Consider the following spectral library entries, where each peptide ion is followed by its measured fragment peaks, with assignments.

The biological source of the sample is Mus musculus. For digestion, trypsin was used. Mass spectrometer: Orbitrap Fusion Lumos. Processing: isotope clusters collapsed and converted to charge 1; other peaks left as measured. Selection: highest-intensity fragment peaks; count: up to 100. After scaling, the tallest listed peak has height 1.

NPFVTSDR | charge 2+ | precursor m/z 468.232
mz: 101.071 h: 0.05
mz: 102.055 h: 0.03
mz: 110.071 h: 0.05
mz: 112.087 h: 0.03 ann: imm. R-17
mz: 116.070 h: 0.03
mz: 120.081 h: 0.21 ann: imm. F
mz: 129.102 h: 0.15
mz: 130.086 h: 0.05
mz: 136.076 h: 0.24
mz: 141.102 h: 0.04
mz: 143.118 h: 0.07
mz: 147.113 h: 0.08
mz: 155.082 h: 0.03
mz: 158.093 h: 0.10 ann: y1-17
mz: 159.092 h: 0.03
mz: 165.055 h: 0.14
mz: 167.081 h: 0.04
mz: 167.095 h: 0.04
mz: 169.097 h: 0.04
mz: 173.129 h: 0.09 ann: int. VT-28
mz: 175.119 h: 0.58 ann: y1
mz: 178.053 h: 0.04
mz: 182.081 h: 0.16
mz: 183.113 h: 0.11 ann: int. VT-18
mz: 184.108 h: 0.08 ann: a2
mz: 187.107 h: 0.03
mz: 187.143 h: 0.03
mz: 195.077 h: 0.12 ann: b2-17
mz: 197.129 h: 0.06
mz: 200.140 h: 0.04
mz: 201.124 h: 0.17 ann: int. VT
mz: 211.108 h: 0.05
mz: 212.103 h: 0.09 ann: b2
mz: 213.088 h: 0.03
mz: 217.082 h: 0.03
mz: 217.134 h: 0.15 ann: int. PF-28
mz: 218.150 h: 0.06
mz: 219.149 h: 0.06 ann: int. FV-28
mz: 226.119 h: 0.03
mz: 227.118 h: 0.05
mz: 228.134 h: 0.05
mz: 234.122 h: 0.06
mz: 234.146 h: 0.04
mz: 243.110 h: 0.05
mz: 245.129 h: 0.12 ann: int. PF
mz: 247.146 h: 0.03 ann: int. FV
mz: 251.150 h: 0.17
mz: 255.113 h: 0.30
mz: 283.108 h: 0.22
mz: 284.124 h: 0.08
mz: 286.151 h: 0.04
mz: 300.135 h: 0.09
mz: 304.163 h: 0.15
mz: 322.191 h: 0.07
mz: 325.119 h: 0.10
mz: 341.161 h: 0.05 ann: b3-18
mz: 342.146 h: 0.15 ann: b3-17
mz: 345.682 h: 0.06
mz: 355.163 h: 0.04
mz: 355.210 h: 0.09
mz: 359.172 h: 0.12 ann: b3
mz: 360.153 h: 0.05 ann: y3-17
mz: 365.813 h: 0.04
mz: 377.179 h: 0.16 ann: y3
mz: 397.209 h: 0.03
mz: 407.229 h: 0.03
mz: 416.200 h: 0.03
mz: 440.254 h: 0.03
mz: 442.199 h: 0.03
mz: 450.714 h: 0.06
mz: 459.230 h: 0.03 ann: prec-18(2+)
mz: 460.217 h: 0.06 ann: y4-18
mz: 461.194 h: 0.03
mz: 478.226 h: 1.00 ann: y4
mz: 513.315 h: 0.03
mz: 530.255 h: 0.06
mz: 559.287 h: 0.05 ann: b5
mz: 577.294 h: 0.88 ann: y5
mz: 580.309 h: 0.25
mz: 587.276 h: 0.04
mz: 623.299 h: 0.04
mz: 690.355 h: 0.04
mz: 691.342 h: 0.09
mz: 705.375 h: 0.03
mz: 706.344 h: 0.08
mz: 707.335 h: 0.03 ann: y6-17
mz: 708.366 h: 0.25
mz: 724.362 h: 0.59 ann: y6
mz: 734.352 h: 0.03
mz: 736.352 h: 0.03
mz: 737.322 h: 0.06
mz: 740.363 h: 0.03
mz: 787.367 h: 0.08
mz: 788.357 h: 0.07
mz: 805.381 h: 0.07
mz: 820.394 h: 0.04
mz: 821.409 h: 0.11
mz: 821.418 h: 0.16 ann: y7
mz: 822.408 h: 0.24
mz: 901.407 h: 0.39
How sure: very strong